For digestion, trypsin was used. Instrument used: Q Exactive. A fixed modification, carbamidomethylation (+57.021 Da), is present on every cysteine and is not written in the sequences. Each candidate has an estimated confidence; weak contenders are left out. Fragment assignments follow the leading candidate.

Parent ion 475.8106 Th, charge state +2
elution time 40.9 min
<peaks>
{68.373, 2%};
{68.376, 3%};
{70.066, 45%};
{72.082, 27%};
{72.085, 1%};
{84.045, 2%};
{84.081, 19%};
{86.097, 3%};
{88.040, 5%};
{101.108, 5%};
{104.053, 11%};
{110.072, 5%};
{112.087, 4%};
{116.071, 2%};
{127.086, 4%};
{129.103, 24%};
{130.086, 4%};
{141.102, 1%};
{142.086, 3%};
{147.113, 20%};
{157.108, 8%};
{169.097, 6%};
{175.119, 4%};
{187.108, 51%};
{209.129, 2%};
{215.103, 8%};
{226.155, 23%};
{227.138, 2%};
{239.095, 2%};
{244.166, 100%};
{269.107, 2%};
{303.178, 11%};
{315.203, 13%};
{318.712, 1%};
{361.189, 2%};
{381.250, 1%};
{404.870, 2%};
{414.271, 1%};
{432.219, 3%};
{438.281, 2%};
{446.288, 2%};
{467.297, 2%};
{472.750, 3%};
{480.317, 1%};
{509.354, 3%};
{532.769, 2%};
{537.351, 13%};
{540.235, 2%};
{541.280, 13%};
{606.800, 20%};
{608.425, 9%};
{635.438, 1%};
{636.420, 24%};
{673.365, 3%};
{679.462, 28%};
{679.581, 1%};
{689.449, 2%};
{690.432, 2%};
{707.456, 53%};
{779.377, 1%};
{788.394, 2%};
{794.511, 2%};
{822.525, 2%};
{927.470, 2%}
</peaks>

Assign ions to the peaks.
y_1 +K = 147.113; y_2 +P = 244.166; y_3 +A = 315.203; y_4 +V = 414.271; y_8 = 794.511; b_4 = 438.281; b_5 +V = 537.351; b_6 +V = 636.420; b_6(2+) = 318.712; b_7 +A = 707.456; y_1-18 = 129.103; y_1-17 = 130.086; y_2-18 = 226.155; y_2-17 = 227.138; b_7-18 = 689.449; b_7-17 = 690.432; a_5 = 509.354; a_6 = 608.425; a_7 = 679.462; parent-17(2+) = 467.297; internal AP-28 = 141.102; internal AP = 169.097; internal PLAV = 381.250; internal PLAVV = 480.317; immonium P = 70.066; immonium V = 72.082; immonium K-17 = 84.081; immonium L/I = 86.097; immonium K = 101.108; immonium R-17 = 112.087

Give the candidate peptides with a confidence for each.
RPLAVVAPK
Estimated probability: 99%

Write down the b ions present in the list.
b4, b5, b6 and b7.